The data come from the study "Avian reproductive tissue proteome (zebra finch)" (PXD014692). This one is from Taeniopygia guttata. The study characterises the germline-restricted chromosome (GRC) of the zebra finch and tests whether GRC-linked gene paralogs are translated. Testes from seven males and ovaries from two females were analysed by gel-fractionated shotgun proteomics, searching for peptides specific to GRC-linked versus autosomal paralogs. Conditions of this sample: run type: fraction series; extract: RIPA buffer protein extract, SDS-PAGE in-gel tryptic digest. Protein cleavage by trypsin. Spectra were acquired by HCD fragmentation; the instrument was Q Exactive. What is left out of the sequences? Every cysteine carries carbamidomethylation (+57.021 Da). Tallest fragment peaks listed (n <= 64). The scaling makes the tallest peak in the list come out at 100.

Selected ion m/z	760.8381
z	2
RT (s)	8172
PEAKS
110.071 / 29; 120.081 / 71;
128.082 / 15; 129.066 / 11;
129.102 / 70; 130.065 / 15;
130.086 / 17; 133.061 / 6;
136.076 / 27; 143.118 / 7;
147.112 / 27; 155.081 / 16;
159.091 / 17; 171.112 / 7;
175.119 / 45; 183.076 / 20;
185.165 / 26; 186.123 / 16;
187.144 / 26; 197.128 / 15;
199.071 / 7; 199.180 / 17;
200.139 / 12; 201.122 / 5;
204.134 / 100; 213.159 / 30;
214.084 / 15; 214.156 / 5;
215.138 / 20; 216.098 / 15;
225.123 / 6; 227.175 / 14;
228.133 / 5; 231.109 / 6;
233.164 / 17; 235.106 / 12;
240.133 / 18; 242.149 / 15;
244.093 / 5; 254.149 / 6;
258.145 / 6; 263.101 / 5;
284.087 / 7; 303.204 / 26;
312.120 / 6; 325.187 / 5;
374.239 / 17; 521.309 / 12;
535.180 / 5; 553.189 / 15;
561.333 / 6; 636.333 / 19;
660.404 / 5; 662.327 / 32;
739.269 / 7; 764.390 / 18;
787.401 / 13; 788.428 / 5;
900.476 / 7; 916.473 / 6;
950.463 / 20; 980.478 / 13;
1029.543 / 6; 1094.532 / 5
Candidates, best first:
1. [Gln->pyro-Glu]-QAEDGSWQDFAVGK (confidence 99%)
PTMs: cyclisation to pyroglutamate on the N-terminus | Elemental formula: C67H93N17O24 | Monoisotopic mass: 1519.6579 Da | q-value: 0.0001 | Precursor neutral mass: 1519.662 Da | Order not fixed by the main ion series: Q1-A2, G5-S6
Fragment matches: {"Imm-F": 120.081, "y1-H2O": 129.102, "y1-NH3": 130.086, "y1": 147.112, "a2": 155.081, "Imm-W": 159.091, "b2": 183.076, "y2-H2O": 186.123, "y2": 204.134, "AVG internal": 228.133, "y3": 303.204, "b3": 312.120, "y4": 374.239, "y5": 521.309, "b6-H2O": 553.189, "y6": 636.333, "b7-H2O": 739.269, "y7": 764.390, "y8": 950.463, "y10": 1094.532}